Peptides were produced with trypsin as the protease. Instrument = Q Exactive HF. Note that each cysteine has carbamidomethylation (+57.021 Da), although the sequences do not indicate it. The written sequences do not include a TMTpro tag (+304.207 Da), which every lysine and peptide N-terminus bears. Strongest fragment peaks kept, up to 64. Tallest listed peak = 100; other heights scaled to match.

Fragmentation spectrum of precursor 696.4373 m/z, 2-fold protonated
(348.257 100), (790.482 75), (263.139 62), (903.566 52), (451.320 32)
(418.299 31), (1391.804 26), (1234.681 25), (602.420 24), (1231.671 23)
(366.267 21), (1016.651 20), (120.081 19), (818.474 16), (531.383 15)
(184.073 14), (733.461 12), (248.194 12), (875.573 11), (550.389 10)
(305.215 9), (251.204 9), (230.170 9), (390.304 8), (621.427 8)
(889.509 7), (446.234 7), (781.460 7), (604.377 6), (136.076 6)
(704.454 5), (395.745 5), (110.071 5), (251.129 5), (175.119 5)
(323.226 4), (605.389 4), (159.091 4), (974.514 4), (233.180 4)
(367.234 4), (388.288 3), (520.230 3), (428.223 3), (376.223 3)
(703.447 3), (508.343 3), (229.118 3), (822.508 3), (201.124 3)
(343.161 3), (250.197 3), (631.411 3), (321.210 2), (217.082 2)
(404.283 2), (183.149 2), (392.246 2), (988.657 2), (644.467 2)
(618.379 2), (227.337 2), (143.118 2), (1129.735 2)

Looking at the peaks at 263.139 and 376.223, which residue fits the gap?
The gap comes to 113.084. The residue that fits is leucine or isoleucine (L/I), residue mass 113.084.

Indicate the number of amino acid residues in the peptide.
The peptide is 10 residues long.

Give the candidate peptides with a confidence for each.
IIAMGLLLPF
Probability correct: 99%

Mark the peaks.
b5 (790.482), y2 (263.139), b6 (903.566), b1 (418.299), b3 (602.420), b7 (1016.651), imm F (120.081), b2 (531.383), b4 (733.461), a6 (875.573), tag ion (305.215), a1 (390.304), y3 (376.223), a7 (988.657), b8 (1129.735)

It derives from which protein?
Formin 2 (Fmn2, A0A8I6AUE2), residues 549 to 558; number of other genes with the same peptide: 1.

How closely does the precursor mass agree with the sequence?
m/z (calc) = 696.4364; error = +1.3 ppm.

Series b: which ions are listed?
b1, b2, b3, b4, b5, b6, b7 and b8.

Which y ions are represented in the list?
y2 and y3.